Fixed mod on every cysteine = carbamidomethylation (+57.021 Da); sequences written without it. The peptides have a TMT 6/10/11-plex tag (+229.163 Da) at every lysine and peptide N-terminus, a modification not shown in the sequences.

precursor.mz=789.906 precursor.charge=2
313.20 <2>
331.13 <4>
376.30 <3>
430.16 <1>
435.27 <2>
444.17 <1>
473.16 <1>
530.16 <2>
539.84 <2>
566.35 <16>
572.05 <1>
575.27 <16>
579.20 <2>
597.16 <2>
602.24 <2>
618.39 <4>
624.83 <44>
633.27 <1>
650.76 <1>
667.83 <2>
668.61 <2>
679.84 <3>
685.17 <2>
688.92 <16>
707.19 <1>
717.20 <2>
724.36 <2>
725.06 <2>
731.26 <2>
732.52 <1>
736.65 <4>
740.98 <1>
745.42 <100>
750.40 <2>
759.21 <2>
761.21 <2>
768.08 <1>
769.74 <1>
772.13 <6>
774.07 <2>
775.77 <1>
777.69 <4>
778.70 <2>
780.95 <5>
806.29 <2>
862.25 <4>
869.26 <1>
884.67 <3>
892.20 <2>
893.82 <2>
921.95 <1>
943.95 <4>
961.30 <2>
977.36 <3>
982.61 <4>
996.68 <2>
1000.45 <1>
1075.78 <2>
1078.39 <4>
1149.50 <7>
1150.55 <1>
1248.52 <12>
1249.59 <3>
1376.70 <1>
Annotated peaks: 331.13 = y3; 618.39 = b3; 862.25 = b5; 977.36 = b6; 1078.39 = b7; 1149.50 = b8; 1248.52 = b9; 780.95 = precursor-H2O^2+; 1150.55 = b8 iso1; 1249.59 = b9 iso1
Best match: LDCPFDTAVQLA
Certainty: very likely, 90%
Calculated monoisotopic mass: 1577.7962 Da
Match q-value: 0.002
Protein: Band 4.1-like protein 5 (EPB41L5, Q9HCM4)
Location: 152-163
Species: Homo sapiens
Precursor neutral mass: 1577.797 Da
Termini: one end was not made by the enzyme
Residues whose order the peaks leave open: L1-C3, P4-F5, Q10-A12

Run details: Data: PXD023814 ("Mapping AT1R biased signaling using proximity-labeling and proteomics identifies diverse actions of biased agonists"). Organism(s): Homo sapiens. Sample details: material: cells (streptavidin-enriched proximity-labeled proteins); genotype: doxycycline-inducible AT1R-APEX overexpression; extract: biotin-streptavidin enrichment; method: TMT multiplexed labeling, Orbitrap. Proteolysis: trypsin. Acquired with CID fragmentation. Fragment m/z values are accurate only to about 0.5.